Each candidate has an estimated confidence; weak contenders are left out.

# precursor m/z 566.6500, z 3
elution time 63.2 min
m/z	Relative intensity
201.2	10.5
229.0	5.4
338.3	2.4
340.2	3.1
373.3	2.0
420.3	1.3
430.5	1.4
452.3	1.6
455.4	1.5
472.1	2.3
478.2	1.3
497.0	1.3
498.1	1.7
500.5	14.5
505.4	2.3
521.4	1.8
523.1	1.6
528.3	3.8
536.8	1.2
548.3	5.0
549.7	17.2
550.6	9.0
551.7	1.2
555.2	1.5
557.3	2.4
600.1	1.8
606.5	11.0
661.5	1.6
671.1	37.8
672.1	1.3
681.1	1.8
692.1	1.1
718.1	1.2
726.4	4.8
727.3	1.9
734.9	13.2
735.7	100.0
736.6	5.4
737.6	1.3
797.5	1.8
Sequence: DLEQ[+0.9840]IVGLQTDKPLK
Conf.: 0.60
Close rivals: DLEQIVGLQ[+0.9840]TDKPLK, probability 0.25
Positional isomers that this scan does not fully resolve.
What each peak is (best match): {"a2+": 201.2, "b2+": 229.0, "y8++": 472.1, "y9++": 500.5, "y14+++": 528.3, "y10++ or b10++": 549.7, "y11++": 606.5, "y12++": 671.1, "y13-H2O++": 726.4, "y13++": 735.7}

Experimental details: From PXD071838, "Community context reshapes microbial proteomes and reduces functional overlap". Seven gut bacterial species were grown in YCFA medium with wheat straw fiber or fructose as single cultures, pairwise cultures and four-member consortia to test how community partners reshape each species' proteome. Cell pellets and culture supernatants were profiled by GeLC-MS/MS or fractionated shotgun proteomics. Protease for the digest: trypsin. The method of fragmentation was CID. Low-resolution MS/MS; allow 0.5 m/z on fragment masses.